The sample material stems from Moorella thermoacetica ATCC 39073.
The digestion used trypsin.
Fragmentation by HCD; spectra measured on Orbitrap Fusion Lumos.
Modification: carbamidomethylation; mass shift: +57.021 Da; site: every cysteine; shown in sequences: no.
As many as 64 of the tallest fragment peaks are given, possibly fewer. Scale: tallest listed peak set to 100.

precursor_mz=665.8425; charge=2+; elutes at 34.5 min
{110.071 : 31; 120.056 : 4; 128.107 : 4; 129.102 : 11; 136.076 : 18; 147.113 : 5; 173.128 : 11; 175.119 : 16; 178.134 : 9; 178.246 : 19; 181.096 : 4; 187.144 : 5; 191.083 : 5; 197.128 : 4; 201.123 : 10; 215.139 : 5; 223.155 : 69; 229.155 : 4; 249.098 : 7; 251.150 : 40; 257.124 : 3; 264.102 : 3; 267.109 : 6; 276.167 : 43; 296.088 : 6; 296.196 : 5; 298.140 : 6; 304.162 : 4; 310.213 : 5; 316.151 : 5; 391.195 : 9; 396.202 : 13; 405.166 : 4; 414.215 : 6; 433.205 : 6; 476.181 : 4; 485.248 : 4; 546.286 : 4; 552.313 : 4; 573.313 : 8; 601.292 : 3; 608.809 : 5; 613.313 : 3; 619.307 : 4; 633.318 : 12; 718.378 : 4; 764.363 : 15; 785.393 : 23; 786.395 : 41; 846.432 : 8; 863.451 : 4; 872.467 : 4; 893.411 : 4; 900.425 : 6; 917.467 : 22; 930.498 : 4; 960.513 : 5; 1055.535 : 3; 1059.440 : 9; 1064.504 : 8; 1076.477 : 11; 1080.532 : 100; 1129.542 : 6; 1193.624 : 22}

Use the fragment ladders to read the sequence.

At charge 2+, a precursor m/z of 665.8425 gives a neutral mass of 1329.670 Da.

Series: y; read from: C-terminus; start: water plus a proton (19.018):
y1 175.119: +156.101 = R
y2 276.167: +101.048 = T
y3 391.195: +115.028 = D
y5 619.307: +228.112 = perhaps D + L/I, or E + V, or M + P (order unknown)
y6 718.378: +99.071 = V
y7 846.432: +128.054 = Q
y8 917.467: +71.035 = A
y9 1080.532: +163.065 = Y
y10 1193.624: +113.092 = L/I
Delta (MH+ - last y): 137.05 = H

b-ion ladder, read starting at the N-terminus, from a single proton (1.007):
b2 251.150: +250.143 = perhaps H + L/I (order unknown)
b3 414.215: +163.065 = Y
b4 485.248: +71.033 = A
b5 613.313: +128.065 = Q

These singly charged ions give only part of the sequence: HLYAQV[228.112 Da]DTR. Leu and Ile weigh the same, so both are written L.

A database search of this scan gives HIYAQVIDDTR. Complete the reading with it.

228.112 Da is ID, whose residues add up to 228.111.
The whole peptide comes to 1329.668 Da, against 1329.670 measured.

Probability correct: 0.99
Ion assignments: 110.071 Imm-H | 136.076 Imm-Y | 175.119 y1 | 223.155 a2 | 251.150 b2 | 276.167 y2 | 391.195 y3 | 396.202 b3-H2O | 414.215 b3 | 485.248 b4 | 601.292 y5-H2O | 613.313 b5 | 619.307 y5 | 718.378 y6 | 846.432 y7 | 917.467 y8 | 1080.532 y9 | 1193.624 y10